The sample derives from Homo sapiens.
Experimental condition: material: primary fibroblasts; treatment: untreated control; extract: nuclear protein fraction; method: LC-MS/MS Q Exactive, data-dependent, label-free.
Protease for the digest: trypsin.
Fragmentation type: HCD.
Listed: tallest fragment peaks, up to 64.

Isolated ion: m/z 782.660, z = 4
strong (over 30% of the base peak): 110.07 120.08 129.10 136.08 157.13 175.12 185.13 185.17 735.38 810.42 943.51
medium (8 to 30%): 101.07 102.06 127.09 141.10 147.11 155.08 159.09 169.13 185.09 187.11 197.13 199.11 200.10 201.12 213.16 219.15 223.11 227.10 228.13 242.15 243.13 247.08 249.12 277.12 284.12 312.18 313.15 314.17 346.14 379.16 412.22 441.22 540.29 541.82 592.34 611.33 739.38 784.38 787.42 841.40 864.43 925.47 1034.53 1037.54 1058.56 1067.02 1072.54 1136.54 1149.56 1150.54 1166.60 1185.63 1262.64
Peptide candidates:
1. ALEFVQTESQKDLEITKENLAQAVEHR selected as M+1, probability 90%
Matched intensity: 42% | Cleavages seen: 12 of 26 | Source protein: Golgin subfamily B member 1 (GOLGB1, Q14789) | Residues whose order the peaks leave open: A1-L2, F4-K17
Peak labels:
101.07	imm Q
102.06	imm E
110.07	imm H
120.08	imm F
157.13	a2
175.12	y1
185.13	b2
312.18	y2
314.17	b3
441.22	y3
540.29	y4
611.33	y5
735.38	b19+++
739.38	y6
810.42	y7
1037.54	y9
1149.56	y10-NH3
1166.60	y10
1185.63	b21-H2O++